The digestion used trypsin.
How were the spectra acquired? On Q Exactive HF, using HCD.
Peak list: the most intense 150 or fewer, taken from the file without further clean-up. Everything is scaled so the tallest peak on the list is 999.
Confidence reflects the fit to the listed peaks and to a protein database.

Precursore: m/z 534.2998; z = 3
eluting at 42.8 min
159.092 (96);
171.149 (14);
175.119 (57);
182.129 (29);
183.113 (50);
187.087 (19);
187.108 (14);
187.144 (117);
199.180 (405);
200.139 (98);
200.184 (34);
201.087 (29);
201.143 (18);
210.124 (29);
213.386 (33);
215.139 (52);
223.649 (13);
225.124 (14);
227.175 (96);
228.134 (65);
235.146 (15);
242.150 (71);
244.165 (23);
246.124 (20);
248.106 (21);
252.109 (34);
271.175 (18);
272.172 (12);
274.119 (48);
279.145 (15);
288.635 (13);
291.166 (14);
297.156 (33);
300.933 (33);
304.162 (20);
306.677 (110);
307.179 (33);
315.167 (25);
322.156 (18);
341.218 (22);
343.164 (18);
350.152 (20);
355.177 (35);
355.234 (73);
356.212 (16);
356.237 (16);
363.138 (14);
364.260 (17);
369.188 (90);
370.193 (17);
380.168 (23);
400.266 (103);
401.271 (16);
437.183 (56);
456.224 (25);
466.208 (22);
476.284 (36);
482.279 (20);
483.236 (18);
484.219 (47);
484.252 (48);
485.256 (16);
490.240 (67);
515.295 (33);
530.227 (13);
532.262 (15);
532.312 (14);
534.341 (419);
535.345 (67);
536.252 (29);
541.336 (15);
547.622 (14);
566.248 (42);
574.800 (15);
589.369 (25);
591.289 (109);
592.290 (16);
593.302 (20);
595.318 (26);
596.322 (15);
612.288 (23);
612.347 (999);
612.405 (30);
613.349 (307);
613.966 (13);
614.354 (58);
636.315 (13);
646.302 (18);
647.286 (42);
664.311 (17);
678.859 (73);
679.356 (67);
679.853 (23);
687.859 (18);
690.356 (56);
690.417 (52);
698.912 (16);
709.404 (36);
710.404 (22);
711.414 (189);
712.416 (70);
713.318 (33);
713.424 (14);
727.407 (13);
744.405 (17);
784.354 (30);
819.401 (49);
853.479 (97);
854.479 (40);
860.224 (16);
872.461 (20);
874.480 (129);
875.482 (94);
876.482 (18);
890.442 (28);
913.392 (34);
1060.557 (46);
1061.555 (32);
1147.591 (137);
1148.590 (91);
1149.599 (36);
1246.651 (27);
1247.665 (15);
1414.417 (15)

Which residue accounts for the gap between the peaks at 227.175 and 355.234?
A residue mass of 128.059, that of glutamine (Q), matches the observed gap of 128.059.

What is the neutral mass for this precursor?
1599.878 Da. Working: subtract the proton mass 1.00728 from the m/z, then multiply by 3.

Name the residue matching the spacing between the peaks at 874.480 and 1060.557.
The distance between the peaks is 186.077, which fits the residue mass of tryptophan (W), 186.079.

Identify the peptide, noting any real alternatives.
IIQVSWYVPDRPK [99%]

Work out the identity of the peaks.
- y5, 612.347
- a2, 199.180
- y5 M+1, 613.349
- y6, 711.414
- y9, 1147.591
- y7, 874.480
- y5^2+, 306.677
- y3, 400.266
- QV-28 internal, 200.139
- b2, 227.175
- imm W, 159.092
- y7 M+1, 875.482
- y9 M+1, 1148.590
- PDR internal, 369.188
- y11-18^2+, 678.859
- b3, 355.234
- IQ internal, 242.150
- y6 M+1, 712.416
- y11-18^2+ M+1, 679.356
- QV internal, 228.134
- y5 M+2, 614.354
- SWY internal, 437.183
- SW internal, 274.119
- y8, 1060.557
- b6-18, 709.404
- y9 M+2, 1149.599
- a2 M+1, 200.184
- y4, 515.295
- y5^2+ M+1, 307.179
- QVS-18 internal, 297.156
- y8 M+1, 1061.555
- VSWY internal, 536.252
- y10, 1246.651
- y5-17, 595.318
- QVS internal, 315.167
- y2, 244.165
- y11-18^2+ M+2, 679.853
- b6-18 M+1, 710.404
- IQV internal, 341.218
- WY internal, 350.152
- b7-18, 872.461
- SW-28 internal, 246.124
- WY-28 internal, 322.156
- y7 M+2, 876.482
- y11^2+, 687.859
- QV-28 internal M+1, 201.143
- PDR internal M+1, 370.193
- y12^2+, 744.405
- b3 M+1, 356.237
- y6^2+, 356.212
- y3 M+1, 401.271
- y5-17 M+1, 596.322
- b5, 541.336
- VS internal, 187.108
- y6 M+2, 713.424
- b6, 727.407
Likely also present: NHQWFAEVTWER (3+, m/z 534.92): y1 175.119, b2 252.109, y2 304.162, b3 380.168, y3 490.240, b4 566.248, y4 591.289, y5 690.356, b5 713.318, b6 784.354, y6 819.401, y7 890.442, b7 913.392